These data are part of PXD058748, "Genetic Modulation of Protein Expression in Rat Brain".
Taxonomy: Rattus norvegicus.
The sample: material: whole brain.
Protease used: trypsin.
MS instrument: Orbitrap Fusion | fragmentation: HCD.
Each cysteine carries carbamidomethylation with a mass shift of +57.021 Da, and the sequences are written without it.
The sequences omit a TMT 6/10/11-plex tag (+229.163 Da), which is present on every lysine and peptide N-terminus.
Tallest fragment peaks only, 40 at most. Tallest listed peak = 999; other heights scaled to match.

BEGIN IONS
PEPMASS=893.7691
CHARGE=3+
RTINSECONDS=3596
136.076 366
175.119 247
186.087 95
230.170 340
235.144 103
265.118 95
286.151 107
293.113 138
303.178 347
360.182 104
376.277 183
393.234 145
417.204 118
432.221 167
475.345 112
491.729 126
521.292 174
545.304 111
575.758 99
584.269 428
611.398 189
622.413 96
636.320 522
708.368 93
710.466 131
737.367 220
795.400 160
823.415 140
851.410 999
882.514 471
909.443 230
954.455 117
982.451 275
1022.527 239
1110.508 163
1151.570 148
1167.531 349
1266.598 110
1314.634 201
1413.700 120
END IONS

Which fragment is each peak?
{"136.076": "imm. Y", "175.119": "y1", "186.087": "int. QG", "230.170": "cleaved tag", "265.118": "int. YE-CO", "286.151": "y2-NH3", "293.113": "int. YE", "303.178": "y2", "393.234": "b1", "432.221": "y3", "521.292": "b2", "545.304": "y4", "636.320": "b3", "708.368": "y5", "737.367": "b4", "795.400": "y6", "823.415": "a5", "851.410": "b5", "909.443": "y7", "954.455": "a6", "982.451": "b6", "1022.527": "y8", "1110.508": "b7", "1151.570": "y9", "1167.531": "b8", "1266.598": "b9", "1314.634": "y10", "1413.700": "y11"}

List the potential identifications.
1. YQDTNMQGVVYELNSYIEQR - secure

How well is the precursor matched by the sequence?
Theoretical m/z = 893.7689, thus error = +0.2 ppm.

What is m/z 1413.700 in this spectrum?
At m/z 1413.700: y11, corresponding to the last 11 residues (VYELNSYIEQR), charge 1+.

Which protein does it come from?
cAMP and cAMP-inhibited cGMP 3',5'-cyclic phosphodiesterase 10A (Pde10a, Q9QYJ6), residues 76 to 95.